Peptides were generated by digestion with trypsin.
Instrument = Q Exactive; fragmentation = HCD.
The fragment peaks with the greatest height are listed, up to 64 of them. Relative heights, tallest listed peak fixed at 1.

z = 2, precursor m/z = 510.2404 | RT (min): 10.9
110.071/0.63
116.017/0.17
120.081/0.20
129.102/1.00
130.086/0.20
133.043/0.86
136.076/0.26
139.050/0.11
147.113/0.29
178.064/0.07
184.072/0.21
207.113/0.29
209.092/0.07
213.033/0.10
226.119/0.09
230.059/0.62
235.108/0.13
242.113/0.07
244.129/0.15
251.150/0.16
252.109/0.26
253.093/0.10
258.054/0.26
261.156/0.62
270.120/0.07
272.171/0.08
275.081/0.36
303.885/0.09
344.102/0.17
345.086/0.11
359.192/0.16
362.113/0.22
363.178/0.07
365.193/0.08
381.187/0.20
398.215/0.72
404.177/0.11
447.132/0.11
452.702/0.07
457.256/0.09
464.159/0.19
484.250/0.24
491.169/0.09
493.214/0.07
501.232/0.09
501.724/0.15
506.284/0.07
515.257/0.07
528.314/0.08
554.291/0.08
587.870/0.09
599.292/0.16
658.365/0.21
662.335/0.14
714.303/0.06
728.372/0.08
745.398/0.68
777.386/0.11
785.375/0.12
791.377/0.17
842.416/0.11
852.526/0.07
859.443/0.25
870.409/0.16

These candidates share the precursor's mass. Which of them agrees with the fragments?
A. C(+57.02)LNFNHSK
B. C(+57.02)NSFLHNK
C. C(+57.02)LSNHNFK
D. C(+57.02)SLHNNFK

Answer: B
Counting the matched b and y ions gives 2 for A, 8 for B, 2 for C and 2 for D.

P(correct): 99%
Fragment matches: y1+ = 147.113, y2+ = 261.156, y3+ = 398.215, y5+ = 658.365, y6+ = 745.398, y7+ = 859.443, b2+ = 275.081, b3+ = 362.113, y1-H2O+ = 129.102, y1-NH3+ = 130.086, y2-NH3+ = 244.129, y3-NH3+ = 381.187, y6-NH3+ = 728.372, y7-NH3+ = 842.416, b2-NH3+ = 258.054, b3-H2O+ = 344.102, b3-NH3+ = 345.086, b4-H2O+ = 491.169, a1+ = 133.043, precursor-H2O++ = 501.232, precursor-NH3++ = 501.724, SF-CO internal = 207.113, SF internal = 235.108, LH internal = 251.150, HN internal = 252.109, LHN internal = 365.193, imm H = 110.071, imm F = 120.081